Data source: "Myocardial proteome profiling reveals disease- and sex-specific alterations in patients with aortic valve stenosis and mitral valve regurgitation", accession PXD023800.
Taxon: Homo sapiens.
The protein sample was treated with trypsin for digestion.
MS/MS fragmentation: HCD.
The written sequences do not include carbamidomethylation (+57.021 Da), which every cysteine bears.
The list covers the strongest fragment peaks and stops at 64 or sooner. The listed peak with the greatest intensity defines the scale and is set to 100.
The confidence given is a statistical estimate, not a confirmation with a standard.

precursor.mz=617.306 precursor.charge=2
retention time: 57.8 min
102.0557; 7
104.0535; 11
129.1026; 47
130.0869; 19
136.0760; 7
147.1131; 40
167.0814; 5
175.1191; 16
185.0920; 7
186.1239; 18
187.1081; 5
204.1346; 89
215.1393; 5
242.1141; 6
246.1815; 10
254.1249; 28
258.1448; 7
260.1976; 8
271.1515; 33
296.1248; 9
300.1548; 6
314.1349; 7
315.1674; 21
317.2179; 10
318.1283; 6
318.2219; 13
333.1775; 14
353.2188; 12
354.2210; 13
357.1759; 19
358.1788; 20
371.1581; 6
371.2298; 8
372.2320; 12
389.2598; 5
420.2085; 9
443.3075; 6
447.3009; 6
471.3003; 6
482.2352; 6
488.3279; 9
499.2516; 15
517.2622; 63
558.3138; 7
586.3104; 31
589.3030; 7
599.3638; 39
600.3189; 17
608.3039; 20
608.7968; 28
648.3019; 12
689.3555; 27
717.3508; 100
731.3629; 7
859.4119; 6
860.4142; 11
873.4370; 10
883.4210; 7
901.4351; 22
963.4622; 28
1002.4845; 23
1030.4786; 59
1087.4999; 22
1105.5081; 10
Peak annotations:
* 147.11 = y1
* 204.13 = y2
* 333.18 = y3
* 420.21 = y4
* 517.26 = y5
* 648.30 = y6
* 963.46 = y9
* 482.24 = y9²⁺
* 271.15 = b2
* 586.31 = b5
* 717.35 = b6
* 901.44 = b8
* 1030.48 = b9
* 1087.50 = b10
* 129.10 = y1-H2O
* 130.09 = y1-NH3
* 186.12 = y2-H2O
* 187.11 = y2-NH3
* 315.17 = y3-H2O
* 499.25 = y5-H2O
* 254.12 = b2-NH3
* 883.42 = b8-H2O
* 558.31 = a5
* 689.36 = a6
* 873.44 = a8
* 1002.48 = a9
* 608.30 = precursor-H2O²⁺
* 608.80 = precursor-NH3²⁺
* 167.08 = int PS-H2O
* 185.09 = int PS
* 296.12 = int PSE-H2O
* 314.13 = int PSE
* 371.16 = int PSEG
* 102.06 = Imm-E
* 104.05 = Imm-M
Candidate peptides:
1) NRPAFMPSEGK (near certain)
Modifications: none | Monoisotopic mass: 1232.5972 Da | Share of listed intensity explained: 74% | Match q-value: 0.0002